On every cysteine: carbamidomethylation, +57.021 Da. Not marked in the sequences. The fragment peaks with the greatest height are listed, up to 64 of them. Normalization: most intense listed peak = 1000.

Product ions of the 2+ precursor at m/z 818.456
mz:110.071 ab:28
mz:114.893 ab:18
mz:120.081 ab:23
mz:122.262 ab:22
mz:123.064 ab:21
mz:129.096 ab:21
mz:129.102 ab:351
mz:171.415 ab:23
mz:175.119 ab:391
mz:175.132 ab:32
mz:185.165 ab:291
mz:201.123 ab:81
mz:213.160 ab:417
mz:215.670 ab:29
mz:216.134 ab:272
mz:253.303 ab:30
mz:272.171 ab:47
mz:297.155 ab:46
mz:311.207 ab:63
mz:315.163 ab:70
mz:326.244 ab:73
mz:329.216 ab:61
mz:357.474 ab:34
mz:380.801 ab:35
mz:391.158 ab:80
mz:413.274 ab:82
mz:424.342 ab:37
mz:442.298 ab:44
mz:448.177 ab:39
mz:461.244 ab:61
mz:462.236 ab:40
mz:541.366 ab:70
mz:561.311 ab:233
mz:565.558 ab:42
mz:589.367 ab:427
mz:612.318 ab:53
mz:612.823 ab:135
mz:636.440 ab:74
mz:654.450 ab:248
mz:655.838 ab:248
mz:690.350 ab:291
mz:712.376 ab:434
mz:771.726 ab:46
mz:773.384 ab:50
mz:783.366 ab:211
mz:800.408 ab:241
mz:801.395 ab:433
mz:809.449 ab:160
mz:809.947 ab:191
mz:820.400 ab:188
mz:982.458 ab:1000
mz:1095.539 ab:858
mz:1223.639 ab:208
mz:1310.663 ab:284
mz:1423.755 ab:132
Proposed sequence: LVLSKLYEEGSNKR
Match confidence: very high, 99%
Other possibilities: none close
Mods: none
Theoretical neutral mass: 1634.8992 Da
Matched intensity: 73%
Cleavages seen: 8 of 13
From protein: Proteasome subunit alpha type-3 (PSMA3, P25788)
Position in protein: 53-66
Residues the ladder does not order: L1-V2, Y7-E8, G10-K13
Matched peaks: 175.119 y1, 561.311 y5, 690.350 y6, 982.458 y8, 1095.539 y9, 1223.639 y10, 612.318 y10^2, 1310.663 y11, 655.838 y11^2, 1423.755 y12, 712.376 y12^2, 213.160 b2, 326.244 b3, 413.274 b4, 541.366 b5, 654.450 b6, 801.395 y7-18, 636.440 b6-18, 185.165 a2, 809.449 precursor-18^2, 809.947 precursor-17^2, 201.123 int LS, 216.134 int SK, 311.207 int LSK-18, 329.216 int LSK, 442.298 int LSKL

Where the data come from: Source species: Homo sapiens. The proteins were cleaved with trypsin. The spectra were recorded with HCD fragmentation.